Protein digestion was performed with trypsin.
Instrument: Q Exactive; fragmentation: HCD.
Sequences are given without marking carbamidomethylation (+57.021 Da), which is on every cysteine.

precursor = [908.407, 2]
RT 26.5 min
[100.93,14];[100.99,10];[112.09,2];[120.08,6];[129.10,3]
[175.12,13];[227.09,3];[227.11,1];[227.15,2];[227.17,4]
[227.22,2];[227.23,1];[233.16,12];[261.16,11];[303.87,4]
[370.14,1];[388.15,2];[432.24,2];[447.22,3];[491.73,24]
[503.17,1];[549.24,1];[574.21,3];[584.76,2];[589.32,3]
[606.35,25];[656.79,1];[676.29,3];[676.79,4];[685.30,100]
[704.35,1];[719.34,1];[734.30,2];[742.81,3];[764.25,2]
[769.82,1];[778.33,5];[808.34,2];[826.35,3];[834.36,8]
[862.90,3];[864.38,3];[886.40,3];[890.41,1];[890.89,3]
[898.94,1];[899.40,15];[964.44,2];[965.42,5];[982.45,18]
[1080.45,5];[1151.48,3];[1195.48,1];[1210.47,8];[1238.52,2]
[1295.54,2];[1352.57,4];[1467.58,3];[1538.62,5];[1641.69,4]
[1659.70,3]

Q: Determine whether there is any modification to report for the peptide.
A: No, none to report.

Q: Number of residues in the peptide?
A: Residues: 16.

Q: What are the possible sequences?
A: FLADGGSADTCDQFRR
Match probability: 0.99

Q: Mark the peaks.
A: y1 +R 175.12, y4 +QFR 606.35, y7 +TCD 982.45, y8²⁺ +D 549.24, y9²⁺ +A 584.76, y11²⁺ +GS 656.79, y12²⁺ +G 685.30, y13²⁺ +D 742.81, y14²⁺ +A 778.33, b2 +FL 261.16, b4 +AD 447.22, b8 719.34, b9 +D 834.36, b12 +TCD 1210.47, b15 +QFR 1641.69, y4-NH3 589.32, y5-NH3 704.35, y6-NH3 864.38, y7-H2O 964.44, y7-NH3 965.42, y8-NH3 1080.45, y9-NH3 1151.48, y10-NH3 1238.52, y11-NH3 1295.54, y12-NH3 1352.57, y12-H2O²⁺ 676.29, y12-NH3²⁺ 676.79, y13-NH3²⁺ 734.30, y14-NH3 1538.62, y14-NH3²⁺ 769.82, y15-NH3²⁺ 826.35, b14-H2O 1467.58, a2 233.16, precursor-H2O²⁺ 899.40, int QFR 432.24, immonium R-NH3 112.09, immonium F 120.08

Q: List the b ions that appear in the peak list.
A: b2, b4, b8, b9, b12 and b15.

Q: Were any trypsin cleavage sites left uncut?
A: The sequence shows 1: after R15.

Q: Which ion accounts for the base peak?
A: The peak at m/z 685.30 belongs to y12²⁺, i.e. the last 12 residues (GGSADTCDQFRR), charge 2+.